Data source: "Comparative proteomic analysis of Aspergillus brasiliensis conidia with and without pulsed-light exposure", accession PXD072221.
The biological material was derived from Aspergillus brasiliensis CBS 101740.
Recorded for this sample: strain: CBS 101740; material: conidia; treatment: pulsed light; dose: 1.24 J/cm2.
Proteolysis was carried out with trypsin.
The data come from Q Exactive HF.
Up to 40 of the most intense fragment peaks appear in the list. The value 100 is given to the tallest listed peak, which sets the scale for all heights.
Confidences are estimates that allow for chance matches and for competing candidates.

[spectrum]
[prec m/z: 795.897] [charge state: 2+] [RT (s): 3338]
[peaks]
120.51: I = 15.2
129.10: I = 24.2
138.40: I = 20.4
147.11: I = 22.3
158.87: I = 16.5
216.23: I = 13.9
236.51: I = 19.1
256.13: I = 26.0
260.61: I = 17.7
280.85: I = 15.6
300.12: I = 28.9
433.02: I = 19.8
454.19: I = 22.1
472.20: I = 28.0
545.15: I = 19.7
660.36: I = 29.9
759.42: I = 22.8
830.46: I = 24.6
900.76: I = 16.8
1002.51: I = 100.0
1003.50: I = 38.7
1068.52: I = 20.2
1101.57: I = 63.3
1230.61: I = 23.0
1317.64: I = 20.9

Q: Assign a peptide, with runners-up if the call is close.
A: ATTSEVGDAVAAELEK, probability 0.99

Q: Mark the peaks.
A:
129.10 y1-18
147.11 y1
256.13 b3-18
472.20 b5-18
660.36 y6
759.42 y7
830.46 y8
1002.51 y10
1101.57 y11
1230.61 y12
1317.64 y13

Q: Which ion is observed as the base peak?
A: That peak, m/z 1002.51, is y10: the last 10 residues (GDAVAAELEK), charge 1+.

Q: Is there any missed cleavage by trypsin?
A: There are none.

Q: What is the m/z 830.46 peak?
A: Ion y8 is the peak at m/z 830.46: the last 8 residues (AVAAELEK), charge 1+.